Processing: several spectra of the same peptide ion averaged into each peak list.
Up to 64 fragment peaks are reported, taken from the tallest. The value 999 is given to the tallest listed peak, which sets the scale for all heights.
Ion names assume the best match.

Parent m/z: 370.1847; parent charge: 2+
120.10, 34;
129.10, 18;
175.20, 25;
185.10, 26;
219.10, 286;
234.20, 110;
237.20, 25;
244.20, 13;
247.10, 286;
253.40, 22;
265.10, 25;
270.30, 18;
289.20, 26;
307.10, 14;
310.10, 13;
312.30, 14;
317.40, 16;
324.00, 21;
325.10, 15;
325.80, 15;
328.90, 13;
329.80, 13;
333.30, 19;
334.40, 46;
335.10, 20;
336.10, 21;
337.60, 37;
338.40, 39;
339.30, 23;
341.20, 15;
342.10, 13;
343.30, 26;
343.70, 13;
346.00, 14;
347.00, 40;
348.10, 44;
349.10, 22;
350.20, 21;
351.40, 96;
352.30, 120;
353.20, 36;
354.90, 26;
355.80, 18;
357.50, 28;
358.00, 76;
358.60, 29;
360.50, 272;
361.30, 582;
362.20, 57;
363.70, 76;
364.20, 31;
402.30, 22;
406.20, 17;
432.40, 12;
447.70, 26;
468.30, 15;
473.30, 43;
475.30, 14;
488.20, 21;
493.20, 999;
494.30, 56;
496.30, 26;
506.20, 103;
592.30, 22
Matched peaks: 234.20 -> y2 +SK, 493.20 -> y5 +SGD, 592.30 -> y6 +V, 247.10 -> b2 +FV, 506.20 -> b5 +SGD, 488.20 -> b5-H2O, 219.10 -> a2, 361.30 -> precursor-H2O++, 494.30 -> y5 iso1
Candidate sequences:
1. FVSGDSK	0.98
Elemental formula: C32H50N8O12
Monoisotopic mass: 738.3548 Da
Explained intensity: 58%
Protein match: Probable mitochondrial import receptor subunit tom70 (tom70, O14217)
Residues: 358-364
Protein's organism: Schizosaccharomyces pombe
Stretches of unproven order: S3-D5, S6-K7

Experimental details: The sample derives from Schizosaccharomyces pombe. The spectra were recorded with CID fragmentation. Fragment tolerance: 0.5 m/z.